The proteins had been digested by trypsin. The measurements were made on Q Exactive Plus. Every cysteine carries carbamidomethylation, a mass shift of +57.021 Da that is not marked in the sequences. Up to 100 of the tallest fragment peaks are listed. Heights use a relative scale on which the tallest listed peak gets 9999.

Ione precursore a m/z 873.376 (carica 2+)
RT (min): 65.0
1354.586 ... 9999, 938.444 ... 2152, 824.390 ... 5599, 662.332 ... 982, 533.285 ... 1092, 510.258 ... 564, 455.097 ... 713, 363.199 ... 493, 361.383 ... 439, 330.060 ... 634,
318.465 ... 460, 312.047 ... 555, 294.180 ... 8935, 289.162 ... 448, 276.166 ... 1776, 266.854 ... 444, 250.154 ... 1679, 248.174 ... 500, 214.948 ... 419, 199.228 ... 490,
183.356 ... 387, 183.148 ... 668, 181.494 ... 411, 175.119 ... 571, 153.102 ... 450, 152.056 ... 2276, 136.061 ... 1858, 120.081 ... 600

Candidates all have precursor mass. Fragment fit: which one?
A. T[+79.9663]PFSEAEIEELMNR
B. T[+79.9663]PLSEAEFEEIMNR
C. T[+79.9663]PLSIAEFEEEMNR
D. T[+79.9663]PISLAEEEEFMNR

Pick B, T[+79.9663]PLSEAEFEEIMNR. Ion matches (b and y): 4 for A, 6 for B, 3 for C and 3 for D.

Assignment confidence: 99%
Ion assignments:
175.119 y1
289.162 y2
533.285 y4
662.332 y5
938.444 y7
1354.586 y11
294.180 b3-H3PO4
510.258 b5-H3PO4
824.390 parent-H3PO4 2+
120.081 imm(F)